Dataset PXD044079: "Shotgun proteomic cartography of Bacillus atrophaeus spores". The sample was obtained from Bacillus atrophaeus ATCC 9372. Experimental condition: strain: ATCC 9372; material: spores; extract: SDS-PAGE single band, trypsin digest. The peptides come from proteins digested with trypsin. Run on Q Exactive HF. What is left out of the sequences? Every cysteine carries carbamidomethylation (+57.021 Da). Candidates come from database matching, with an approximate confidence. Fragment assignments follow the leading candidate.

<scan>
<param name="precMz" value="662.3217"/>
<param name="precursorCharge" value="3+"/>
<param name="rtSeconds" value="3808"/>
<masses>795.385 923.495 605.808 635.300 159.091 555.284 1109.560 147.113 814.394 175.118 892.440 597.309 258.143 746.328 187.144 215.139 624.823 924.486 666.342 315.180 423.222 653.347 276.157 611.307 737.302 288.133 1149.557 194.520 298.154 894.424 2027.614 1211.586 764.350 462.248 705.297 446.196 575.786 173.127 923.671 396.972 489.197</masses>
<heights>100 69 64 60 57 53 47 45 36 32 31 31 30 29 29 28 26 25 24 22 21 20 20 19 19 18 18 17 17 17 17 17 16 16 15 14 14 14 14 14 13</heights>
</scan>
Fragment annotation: y1 +K = 147.113 | y2 +E = 276.157 | y3 +F = 423.222 | y5 +PD = 635.300 | y6 +E = 764.350 | y7 +K = 892.440 | y11++ = 624.823 | y14++ +YTD = 814.394 | b6 = 737.302 | b11++ = 611.307 | y2-H2O = 258.143 | y6-H2O = 746.328 | internal EPDF = 489.197
Candidate: NDKYTDVGSLKEPDFEK
Match confidence: 99%
Modified residues: none; Monoisotopic mass: 1983.9426 Da; Explained intensity: 31%; Bonds covered: 8 of 16; Observed mass: 1983.943 Da